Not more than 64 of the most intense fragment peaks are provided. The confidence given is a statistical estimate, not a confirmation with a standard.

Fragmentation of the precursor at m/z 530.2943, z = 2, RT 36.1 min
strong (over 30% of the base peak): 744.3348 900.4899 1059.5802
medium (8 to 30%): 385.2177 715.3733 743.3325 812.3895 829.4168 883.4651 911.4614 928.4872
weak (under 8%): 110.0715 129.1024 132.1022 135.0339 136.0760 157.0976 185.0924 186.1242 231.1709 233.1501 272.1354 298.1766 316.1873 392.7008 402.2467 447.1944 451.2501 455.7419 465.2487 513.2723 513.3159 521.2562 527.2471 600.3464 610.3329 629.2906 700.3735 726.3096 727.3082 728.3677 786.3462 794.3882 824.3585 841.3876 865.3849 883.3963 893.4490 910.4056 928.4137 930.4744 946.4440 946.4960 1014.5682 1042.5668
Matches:
1. RDIKSDNVL, high
Theoretical neutral mass: 1058.5720 Da
Share of listed intensity explained: 63%
Bonds covered: 7 of 8
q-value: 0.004
Protein: Serine/threonine-protein kinase PAK 2 (PAK2, Q13177)
Neutral mass: 1058.574 Da
Assigned peaks:
| m/z | ion |
|---|---|
| 132.1022 | y1 |
| 231.1709 | y2 |
| 272.1354 | b2 |
| 385.2177 | b3 |
| 513.3159 | b4 |
| 600.3464 | b5 |
| 715.3733 | b6 |
| 829.4168 | b7 |
| 928.4872 | b8 |
| 812.3895 | b7-NH3 |
| 911.4614 | b8-NH3 |
| 455.7419 | b8-H2O 2+ |
| 900.4899 | a8 |
| 1059.5802 | p |

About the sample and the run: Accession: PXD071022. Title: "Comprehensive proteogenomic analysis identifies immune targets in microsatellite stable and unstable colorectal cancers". Organism(s): Homo sapiens. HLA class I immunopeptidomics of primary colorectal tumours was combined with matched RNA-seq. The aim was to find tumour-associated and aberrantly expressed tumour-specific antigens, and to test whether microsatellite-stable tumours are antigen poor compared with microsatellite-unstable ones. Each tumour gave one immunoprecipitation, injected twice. A protease was not used on the sample before the peptides were measured. The instrument was Orbitrap Ascend.